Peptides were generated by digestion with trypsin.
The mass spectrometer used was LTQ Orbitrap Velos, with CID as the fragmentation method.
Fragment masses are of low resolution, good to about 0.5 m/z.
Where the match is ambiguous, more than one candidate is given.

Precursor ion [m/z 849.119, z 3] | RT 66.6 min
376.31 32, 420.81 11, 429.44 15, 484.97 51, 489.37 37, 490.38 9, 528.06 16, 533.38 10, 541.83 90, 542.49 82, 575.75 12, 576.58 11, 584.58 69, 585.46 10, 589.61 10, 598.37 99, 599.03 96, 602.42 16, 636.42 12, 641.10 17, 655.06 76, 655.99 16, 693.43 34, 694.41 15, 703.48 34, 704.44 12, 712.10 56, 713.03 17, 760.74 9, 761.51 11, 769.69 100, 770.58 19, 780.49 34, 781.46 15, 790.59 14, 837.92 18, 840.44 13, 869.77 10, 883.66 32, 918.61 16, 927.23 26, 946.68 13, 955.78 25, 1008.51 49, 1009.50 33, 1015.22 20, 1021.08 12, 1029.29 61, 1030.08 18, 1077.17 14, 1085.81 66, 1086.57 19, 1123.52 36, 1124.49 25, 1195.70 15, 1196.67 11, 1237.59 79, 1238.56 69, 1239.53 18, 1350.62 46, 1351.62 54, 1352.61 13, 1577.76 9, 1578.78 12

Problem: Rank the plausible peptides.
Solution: [TMT6plex]-GAMITHQNIINDC[Nethylmaleimide]SGFIK[TMT6plex]
Confidence: secure

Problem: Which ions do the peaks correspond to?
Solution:
b12^2	769.69
b9^2	598.37
b8^2	541.83
y8	1237.59
b10^2	655.06
y8+i	1238.56
b17^2	1085.81
y15^2 or b16^2	1029.29
b11^2	712.10
b7^2	484.97
y6	1008.51
y9	1350.62
y2	489.37
y7	1123.52
b5	703.48
y4	693.43
y5	780.49
y6+i	1009.50
y1	376.31
b13^2	883.66
b14^2	927.23
y7+i	1124.49
b15^2	955.78
b4	602.42
y4+i	694.41
b9	1195.70
y5+i	781.46
b15-18^2	946.68
b6	840.44
y3	636.42
b5+i	704.44
b6^2	420.81
b9+i	1196.67
y2+i	490.38
y11	1577.76

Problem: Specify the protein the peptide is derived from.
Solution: Long-chain-fatty-acid--CoA ligase 1 (Acsl1, P41216), residues 286 to 303.

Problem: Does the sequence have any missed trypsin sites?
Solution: No.